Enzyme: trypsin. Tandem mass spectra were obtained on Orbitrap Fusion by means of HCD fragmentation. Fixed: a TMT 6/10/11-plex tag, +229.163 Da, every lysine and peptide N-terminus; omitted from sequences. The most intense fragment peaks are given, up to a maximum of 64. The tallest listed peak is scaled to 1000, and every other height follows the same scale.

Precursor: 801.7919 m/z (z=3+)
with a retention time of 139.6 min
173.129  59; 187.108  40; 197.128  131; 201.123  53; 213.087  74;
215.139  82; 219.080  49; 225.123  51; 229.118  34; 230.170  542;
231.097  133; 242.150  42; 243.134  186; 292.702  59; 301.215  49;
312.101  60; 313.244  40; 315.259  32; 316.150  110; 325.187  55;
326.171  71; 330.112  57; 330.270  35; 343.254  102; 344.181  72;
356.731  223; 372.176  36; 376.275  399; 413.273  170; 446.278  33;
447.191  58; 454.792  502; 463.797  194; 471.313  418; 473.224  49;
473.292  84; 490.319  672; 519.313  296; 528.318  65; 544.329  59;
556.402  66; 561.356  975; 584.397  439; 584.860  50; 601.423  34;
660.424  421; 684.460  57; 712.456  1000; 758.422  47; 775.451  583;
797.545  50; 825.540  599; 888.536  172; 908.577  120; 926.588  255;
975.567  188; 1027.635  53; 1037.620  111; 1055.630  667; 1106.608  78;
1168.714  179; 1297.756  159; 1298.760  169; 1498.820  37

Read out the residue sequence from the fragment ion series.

Charge 3+ and m/z 801.7919 put the neutral mass of the precursor at 2402.354 Da.

y series, C-terminal end first, starting from the mass of water plus a proton (19.018):
y1 376.275: +357.257 = K(+229.16)
y2 490.319: +114.044 = N
y3 561.356: +71.037 = A
y4 660.424: +99.068 = V
y5 775.451: +115.027 = D
y6 888.536: +113.085 = L/I
y7 975.567: +87.031 = S
y8 1106.608: +131.041 = M
From the final y ion to the whole peptide (MH+): 1296.75 = unidentified residues

Here is the b series, read from the N-terminus and starting from a proton (1.007):
b1 343.254: +342.247 = L/I with the terminal +229.16
b2 471.313: +128.059 = Q
b3 584.397: +113.084 = L/I
b4 712.456: +128.059 = Q
b5 825.540: +113.084 = L/I
b6 926.588: +101.048 = T
b7 1055.630: +129.042 = E
b8 1168.714: +113.084 = L/I
b9 1297.756: +129.042 = E

The peptide LQIQITELEMSLDVANK is the match, with a theoretical mass of 2402.350 Da. The ladders do not distinguish L from I.

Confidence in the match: almost certain, 99%
What each peak is:
173.13: int. SL-CO
197.13: int. IT-H2O
201.12: int. SL
213.09: int. TE-H2O
215.14: int. IT
219.08: int. MS
225.12: int. EL-H2O
229.12: int. LD
230.17: whole tag
231.10: int. TE
242.15: int. QI
243.13: int. EL
315.26: a1
316.15: int. SLD
326.17: int. ITE-H2O
343.25: b1
344.18: int. ITE
372.18: int. ELE
376.28: y1
447.19: int. MSLD
471.31: b2
473.22: int. TELE
473.29: y2-NH3
490.32: y2
544.33: y3-NH3
556.40: a3
561.36: y3
584.40: b3
660.42: y4
684.46: a4
712.46: b4
758.42: y5-NH3
775.45: y5
797.55: a5
825.54: b5
888.54: y6
908.58: b6-H2O
926.59: b6
975.57: y7
1027.64: a7
1037.62: b7-H2O
1055.63: b7
1106.61: y8
1168.71: b8
1297.76: b9
1298.76: b9 isotope